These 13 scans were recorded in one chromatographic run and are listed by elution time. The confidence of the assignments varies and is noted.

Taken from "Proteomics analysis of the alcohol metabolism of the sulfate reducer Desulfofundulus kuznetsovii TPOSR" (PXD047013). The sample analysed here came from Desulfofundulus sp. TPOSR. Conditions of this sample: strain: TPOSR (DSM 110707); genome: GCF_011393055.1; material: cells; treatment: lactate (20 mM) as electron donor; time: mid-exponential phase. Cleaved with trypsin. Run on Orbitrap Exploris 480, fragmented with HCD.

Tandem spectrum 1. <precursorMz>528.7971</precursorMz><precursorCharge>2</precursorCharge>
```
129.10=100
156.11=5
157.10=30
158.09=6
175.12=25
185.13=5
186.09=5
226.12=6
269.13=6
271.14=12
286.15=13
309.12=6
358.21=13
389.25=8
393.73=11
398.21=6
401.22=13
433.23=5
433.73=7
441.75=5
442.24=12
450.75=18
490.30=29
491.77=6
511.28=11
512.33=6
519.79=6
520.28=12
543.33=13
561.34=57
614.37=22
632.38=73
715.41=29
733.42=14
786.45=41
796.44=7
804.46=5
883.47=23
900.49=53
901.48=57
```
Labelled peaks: a2 at 129.10 | b2 at 157.10 | y1-NH3 at 158.09 | y1 at 175.12 | internal-NA at 186.09 | internal-AT(-h2o)A at 226.12 | internal-NAT(-h2o) at 269.13 | b3 at 271.14 | y7++ at 358.21 | y3 at 389.25 | y8++ at 393.73 | y9-H2O++ at 441.75 | y9-NH3++ at 442.24 | y9++ at 450.75 | y4 at 490.30 | y10-NH3++ at 491.77 | parent-H2O++ at 519.79 | parent-NH3++ at 520.28 | y5-H2O at 543.33 | y5 at 561.34 | y6-H2O at 614.37 | y6 at 632.38 | y7 at 715.41 | y8 at 786.45 | y9-NH3 at 883.47 | y9 at 900.49
Plausible peptides:
* GVNAT(-h2o)AATLTR, strong
Explained intensity: 79%
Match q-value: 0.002

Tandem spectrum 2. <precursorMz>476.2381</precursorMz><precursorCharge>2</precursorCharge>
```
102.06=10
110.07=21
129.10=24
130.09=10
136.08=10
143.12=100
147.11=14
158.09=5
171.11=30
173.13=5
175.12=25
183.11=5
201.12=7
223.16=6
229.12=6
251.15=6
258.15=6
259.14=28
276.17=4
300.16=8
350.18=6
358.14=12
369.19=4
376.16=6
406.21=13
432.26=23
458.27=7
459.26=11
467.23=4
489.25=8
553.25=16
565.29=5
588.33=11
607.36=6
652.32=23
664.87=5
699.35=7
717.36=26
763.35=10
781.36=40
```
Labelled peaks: Imm-H at 110.07 | y1-H2O at 129.10 | y1-NH3 at 130.09 | y1 at 147.11 | y7++ at 369.19 | parent-H2O++ at 467.23 | y5 at 565.29
Plausible peptides:
* VDTAHGHSK, moderate

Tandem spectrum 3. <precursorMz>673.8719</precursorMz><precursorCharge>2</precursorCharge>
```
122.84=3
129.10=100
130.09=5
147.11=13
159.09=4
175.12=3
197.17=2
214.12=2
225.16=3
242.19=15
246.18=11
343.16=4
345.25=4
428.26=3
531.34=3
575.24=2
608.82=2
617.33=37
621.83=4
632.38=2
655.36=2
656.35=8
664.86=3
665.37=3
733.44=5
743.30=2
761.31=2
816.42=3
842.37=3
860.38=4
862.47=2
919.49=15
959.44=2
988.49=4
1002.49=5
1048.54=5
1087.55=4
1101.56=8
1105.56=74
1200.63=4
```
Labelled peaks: y1-H2O at 129.10 | y1-NH3 at 130.09 | y1 at 147.11 | Imm-W at 159.09 | b2-NH3 at 225.16 | b2 at 242.19 | y2 at 246.18 | y3 at 345.25 | b4 at 428.26 | y4 at 531.34 | y11-NH3++ at 608.82 | y11++ at 617.33 | y5 at 632.38 | parent-H2O++ at 664.86 | b8 at 816.42 | y7 at 862.47 | y8 at 919.49 | b9 at 1002.49 | y9 at 1048.54 | y10-H2O at 1087.55 | b10 at 1101.56 | y10 at 1105.56 | b11 at 1200.63
Plausible peptides:
* LKGEGE(me)STWVVK, moderate

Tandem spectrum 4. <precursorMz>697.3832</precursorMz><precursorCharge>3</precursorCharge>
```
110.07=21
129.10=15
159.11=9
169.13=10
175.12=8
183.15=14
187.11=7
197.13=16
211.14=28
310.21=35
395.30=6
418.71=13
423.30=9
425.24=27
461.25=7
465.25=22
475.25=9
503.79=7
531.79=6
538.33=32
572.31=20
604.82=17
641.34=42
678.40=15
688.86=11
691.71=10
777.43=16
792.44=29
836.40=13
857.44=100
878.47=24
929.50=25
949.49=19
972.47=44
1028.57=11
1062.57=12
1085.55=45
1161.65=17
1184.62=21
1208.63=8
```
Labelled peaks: nothing assigned
Plausible peptides: unidentified

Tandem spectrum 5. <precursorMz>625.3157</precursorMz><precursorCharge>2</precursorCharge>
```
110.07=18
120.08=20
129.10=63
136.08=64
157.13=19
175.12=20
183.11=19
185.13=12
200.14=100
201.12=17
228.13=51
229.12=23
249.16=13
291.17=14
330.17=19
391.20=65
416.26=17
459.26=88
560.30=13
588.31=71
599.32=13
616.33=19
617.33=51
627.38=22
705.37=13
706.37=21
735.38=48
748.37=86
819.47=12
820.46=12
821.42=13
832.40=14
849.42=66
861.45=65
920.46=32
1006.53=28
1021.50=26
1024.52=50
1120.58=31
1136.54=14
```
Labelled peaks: Imm-F at 120.08 | y1 at 175.12 | a2 at 201.12 | b2 at 229.12 | b3 at 330.17 | y3 at 416.26 | y5 at 588.31 | y6 at 735.38 | y7-NH3 at 832.40 | y7 at 849.42 | y8 at 920.46 | y9 at 1021.50 | y10 at 1136.54
Plausible peptides:
* LDTANFGDQLR, very strong
Explained intensity: 28%
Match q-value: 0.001

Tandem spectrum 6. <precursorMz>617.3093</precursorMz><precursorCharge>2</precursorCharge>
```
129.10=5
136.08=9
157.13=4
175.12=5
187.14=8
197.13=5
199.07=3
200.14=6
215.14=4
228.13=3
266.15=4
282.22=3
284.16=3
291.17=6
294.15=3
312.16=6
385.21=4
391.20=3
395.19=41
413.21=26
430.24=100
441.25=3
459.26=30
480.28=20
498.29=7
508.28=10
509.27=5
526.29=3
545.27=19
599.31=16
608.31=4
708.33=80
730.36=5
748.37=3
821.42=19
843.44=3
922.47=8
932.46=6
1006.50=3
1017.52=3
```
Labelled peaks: Imm-Y at 136.08 | y1 at 175.12 | internal-LT-CO at 187.14 | internal-LT-H2O at 197.13 | b2 at 199.07 | internal-LT at 215.14 | a3 at 284.16 | b3-H2O at 294.15 | b3 at 312.16 | a4 at 385.21 | b4-H2O at 395.19 | b4 at 413.21 | y4 at 430.24 | a5 at 498.29 | b5-H2O at 508.28 | y9-H2O++ at 509.27 | b5 at 526.29 | y5 at 545.27 | parent-H2O++ at 608.31 | y6 at 708.33 | y7 at 821.42 | y8 at 922.47
Plausible peptides:
* ES(-h2o)LTIYDPASR, very weak
* E(-h2o)SLTIYDPASR, very weak
Positional isomers that this scan does not fully resolve.

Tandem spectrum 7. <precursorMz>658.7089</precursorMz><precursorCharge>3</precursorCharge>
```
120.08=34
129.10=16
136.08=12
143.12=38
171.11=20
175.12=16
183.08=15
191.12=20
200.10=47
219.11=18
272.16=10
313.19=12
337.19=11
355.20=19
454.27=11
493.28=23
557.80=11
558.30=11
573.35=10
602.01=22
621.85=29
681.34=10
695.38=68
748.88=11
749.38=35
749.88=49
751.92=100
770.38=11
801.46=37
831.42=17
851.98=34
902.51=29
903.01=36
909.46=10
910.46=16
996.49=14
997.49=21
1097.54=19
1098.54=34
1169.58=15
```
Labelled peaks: nothing assigned
Plausible peptides: unidentified

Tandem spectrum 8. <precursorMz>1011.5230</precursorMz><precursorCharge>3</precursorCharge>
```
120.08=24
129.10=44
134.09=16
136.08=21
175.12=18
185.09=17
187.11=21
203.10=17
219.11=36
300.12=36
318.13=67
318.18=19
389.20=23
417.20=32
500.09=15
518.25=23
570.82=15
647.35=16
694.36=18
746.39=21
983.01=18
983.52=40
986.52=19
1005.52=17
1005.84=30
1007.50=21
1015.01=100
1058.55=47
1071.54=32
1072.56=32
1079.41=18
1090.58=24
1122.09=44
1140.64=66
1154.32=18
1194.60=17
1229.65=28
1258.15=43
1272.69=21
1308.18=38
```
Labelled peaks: y1-H2O at 129.10 | b2-H2O at 185.09 | b2 at 203.10 | b3-H2O at 300.12 | b3 at 318.13 | a4 at 389.20 | b4 at 417.20 | b5 at 518.25 | y10++ at 570.82 | y18-CH4SO++ at 983.01 | y18-CH4SO++ iso1 at 983.52 | parent-NH3+++ at 1005.52 | y18++ at 1015.01 | y19++ at 1071.54 | y20++ at 1122.09 | y10 at 1140.64 | b12 at 1229.65 | y24++ at 1308.18
Plausible peptides:
* TTDVTGTITLPEGVEM(ox)VMPGDNVRLEIK picked at isotope +1, weak
* TTDVTGTITLPEGVEMVM(ox)PGDNVRLEIK picked at isotope +1, weak
Positional isomers that this scan does not fully resolve.

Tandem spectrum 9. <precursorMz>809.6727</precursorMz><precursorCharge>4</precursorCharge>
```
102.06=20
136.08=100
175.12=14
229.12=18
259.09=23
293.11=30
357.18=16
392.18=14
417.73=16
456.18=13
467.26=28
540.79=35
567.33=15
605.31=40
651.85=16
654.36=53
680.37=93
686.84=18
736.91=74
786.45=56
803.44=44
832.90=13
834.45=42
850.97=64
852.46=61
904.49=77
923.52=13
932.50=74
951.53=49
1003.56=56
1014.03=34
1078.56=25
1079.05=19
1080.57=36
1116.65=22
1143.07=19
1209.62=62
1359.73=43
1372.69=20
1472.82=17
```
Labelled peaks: Imm-E at 102.06 | y1 at 175.12 | internal-EIN at 357.18 | b8-H2O++ at 417.73 | b9-H2O++ at 467.26 | b10++ at 540.79 | y10-H2O++ at 605.31 | b12++ at 654.36 | b8-H2O at 834.45 | b8 at 852.46 | b9 at 951.53 | y21++ at 1078.56 | b10 at 1080.57 | y22++ at 1143.07 | y10-H2O at 1209.62
Plausible peptides:
* IAEGIDRPVEINGTSAASGAVEP(ox)PPAM(ox)ERLR, very weak
* IAEGIDRPVEINGTSAASGAVEPP(ox)PAM(ox)ERLR, very weak
* IAEGIDRPVEINGTSAASGAVEPPP(ox)AM(ox)ERLR, very weak
Positional isomers that this scan does not fully resolve.

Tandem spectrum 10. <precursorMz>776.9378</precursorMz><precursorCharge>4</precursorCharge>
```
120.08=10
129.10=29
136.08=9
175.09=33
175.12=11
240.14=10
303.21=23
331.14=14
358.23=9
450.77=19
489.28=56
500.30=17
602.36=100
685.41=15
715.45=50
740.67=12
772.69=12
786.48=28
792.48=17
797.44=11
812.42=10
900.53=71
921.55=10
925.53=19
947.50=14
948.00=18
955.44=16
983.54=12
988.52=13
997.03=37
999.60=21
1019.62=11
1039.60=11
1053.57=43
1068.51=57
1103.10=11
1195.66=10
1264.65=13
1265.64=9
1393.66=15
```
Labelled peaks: y1 at 175.12 | y2 at 303.21 | b3 at 331.14 | y6++ at 358.23 | y8++ at 450.77 | y4 at 489.28 | y9++ at 500.30 | y5 at 602.36 | y13++ at 685.41 | y6 at 715.45 | parent-NH3++++ at 772.69 | y7 at 786.48 | y15++ at 792.48 | b23+++ at 797.44 | y8 at 900.53 | y26+++ at 925.53 | b18++ at 947.50 | b18++ iso1 at 948.00 | b9 at 955.44 | b19-NH3++ at 988.52 | b19++ at 997.03 | y9 at 999.60 | b20++ at 1053.57 | b10 at 1068.51 | b21++ at 1103.10 | b23++ at 1195.66 | b12 at 1264.65 | b13 at 1393.66
Plausible peptides:
* GAW(ox)LSTHGELPVEKTLTGVLVNAIIGEKR, moderate

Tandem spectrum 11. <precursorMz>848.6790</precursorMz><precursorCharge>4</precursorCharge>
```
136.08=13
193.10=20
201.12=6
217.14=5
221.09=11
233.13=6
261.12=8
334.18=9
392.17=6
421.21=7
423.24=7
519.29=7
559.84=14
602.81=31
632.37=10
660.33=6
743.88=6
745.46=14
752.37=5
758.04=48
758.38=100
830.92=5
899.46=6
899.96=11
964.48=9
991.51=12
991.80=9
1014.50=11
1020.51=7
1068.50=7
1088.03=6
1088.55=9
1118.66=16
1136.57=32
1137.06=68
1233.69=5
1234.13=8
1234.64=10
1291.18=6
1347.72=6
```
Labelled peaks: nothing assigned
Plausible peptides: no reliable match

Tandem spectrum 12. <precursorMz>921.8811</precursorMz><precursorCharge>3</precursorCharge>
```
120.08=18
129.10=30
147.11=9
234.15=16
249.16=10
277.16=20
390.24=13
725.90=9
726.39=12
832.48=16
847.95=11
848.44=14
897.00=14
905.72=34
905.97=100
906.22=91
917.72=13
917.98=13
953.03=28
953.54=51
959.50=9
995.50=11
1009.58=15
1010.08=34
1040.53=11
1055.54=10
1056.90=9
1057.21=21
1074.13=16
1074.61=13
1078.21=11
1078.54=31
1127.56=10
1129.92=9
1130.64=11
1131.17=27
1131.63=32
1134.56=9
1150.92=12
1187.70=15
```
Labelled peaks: a2 at 249.16 | b2 at 277.16 | b3 at 390.24 | y13++ at 725.90 | y17++ at 953.03 | y17++ iso1 at 953.54 | y18++ at 1009.58 | y18++ iso1 at 1010.08 | y20++ at 1130.64
Plausible peptides:
* LYILNKILEVIPAPRPELSPYAPR picked at isotope +1, strong
Explained intensity: 23%
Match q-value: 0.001

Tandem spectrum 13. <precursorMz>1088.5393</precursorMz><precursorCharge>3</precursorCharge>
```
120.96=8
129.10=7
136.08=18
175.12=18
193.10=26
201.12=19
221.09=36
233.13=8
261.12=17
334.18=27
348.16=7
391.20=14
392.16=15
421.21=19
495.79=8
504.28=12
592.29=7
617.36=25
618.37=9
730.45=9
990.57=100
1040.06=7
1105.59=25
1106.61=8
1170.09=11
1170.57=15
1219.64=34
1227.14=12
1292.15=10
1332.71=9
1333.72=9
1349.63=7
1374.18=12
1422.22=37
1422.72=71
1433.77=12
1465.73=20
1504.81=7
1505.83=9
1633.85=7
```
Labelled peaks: nothing assigned
Plausible peptides: no confident match